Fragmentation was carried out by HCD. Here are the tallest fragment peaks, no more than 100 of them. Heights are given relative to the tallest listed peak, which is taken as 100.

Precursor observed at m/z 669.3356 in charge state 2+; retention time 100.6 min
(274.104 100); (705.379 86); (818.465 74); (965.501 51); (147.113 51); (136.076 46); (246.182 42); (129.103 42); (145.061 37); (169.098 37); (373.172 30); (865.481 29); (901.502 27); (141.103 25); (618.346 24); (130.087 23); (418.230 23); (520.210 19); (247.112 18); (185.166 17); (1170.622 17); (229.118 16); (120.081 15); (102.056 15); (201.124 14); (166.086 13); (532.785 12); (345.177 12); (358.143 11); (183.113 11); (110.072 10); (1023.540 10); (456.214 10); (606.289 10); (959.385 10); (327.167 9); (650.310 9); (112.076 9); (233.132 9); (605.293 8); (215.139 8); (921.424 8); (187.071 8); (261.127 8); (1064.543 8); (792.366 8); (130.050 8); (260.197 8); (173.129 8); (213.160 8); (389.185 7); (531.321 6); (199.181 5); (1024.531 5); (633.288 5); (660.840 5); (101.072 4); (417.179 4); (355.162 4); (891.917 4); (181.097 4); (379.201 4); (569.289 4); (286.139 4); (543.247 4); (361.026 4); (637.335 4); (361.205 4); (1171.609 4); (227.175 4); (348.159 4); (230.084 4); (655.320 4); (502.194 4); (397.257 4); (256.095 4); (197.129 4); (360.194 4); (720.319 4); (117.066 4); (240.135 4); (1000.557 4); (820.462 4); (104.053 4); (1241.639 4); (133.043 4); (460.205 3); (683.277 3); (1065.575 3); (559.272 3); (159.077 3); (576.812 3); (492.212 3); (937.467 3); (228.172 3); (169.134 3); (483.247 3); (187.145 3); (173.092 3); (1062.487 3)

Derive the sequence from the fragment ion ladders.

Precursor m/z 669.3356 at 2+ works out to 1336.657 Da neutral mass.

From the C-terminus, the y series, with water plus one proton (19.018) as its origin:
y1 147.113: +128.095 = K
y2 246.182: +99.069 = V
y3 361.205: +115.023 = D
y4 418.230: +57.025 = G
y5 531.321: +113.091 = L/I
y6 618.346: +87.025 = S
y7 705.379: +87.033 = S
y8 818.465: +113.086 = L/I
y9 965.501: +147.036 = M(+15.99)
Step from the final y ion to the whole peptide (MH+): 372.16 = a mass that would fit W + W

b ladder (N-terminus first), start = proton (1.007):
b2 145.061: +144.054 = perhaps G + S (order unknown)
b3 274.104: +129.043 = E
b4 373.172: +99.068 = V
b5 520.210: +147.038 = M(+15.99)
b6 633.288: +113.078 = L/I
b7 720.319: +87.031 = S

The steps fix [144.054 Da]EVM(+15.99)LSSLGDVK, where a mass stands for residues that they leave open. I and L are not distinguished.

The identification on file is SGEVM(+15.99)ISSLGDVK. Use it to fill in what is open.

Gap 144.054 -> SG (144.053)
Calculated mass 1336.654 Da; observed 1336.657 Da.

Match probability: 99%
Marked peaks: imm E (102.056); imm M (104.053); a2 (117.066); y1-H2O (129.103); y1-NH3 (130.087); b2 (145.061); y1 (147.113); int(GE-CO) (159.077); int(IS-CO) (173.129); int(IS-H2O) (183.113); int(GE) (187.071); int(IS) (201.124); y2-H2O (228.172); int(EV) (229.118); int(M(+15.99)I-CO) (233.132); y2 (246.182); int(VM(+15.99)) (247.112); b3-H2O (256.095); int(M(+15.99)I) (261.127); b3 (274.104); int(GEV) (286.139); a4 (345.177); int(M(+15.99)IS) (348.159); b4-H2O (355.162); int(VM(+15.99)I) (360.194); y3 (361.205); b4 (373.172); y4 (418.230); y9 2+ (483.247); a5 (492.212); b5-H2O (502.194); b5 (520.210); y5 (531.321); y10 2+ (532.785); a6 (605.293); y6 (618.346); b6 (633.288); p-CH4SO 2+ (637.335); y7 (705.379); b7 (720.319); y8 (818.465); y9-CH4SO (901.502); y9 (965.501)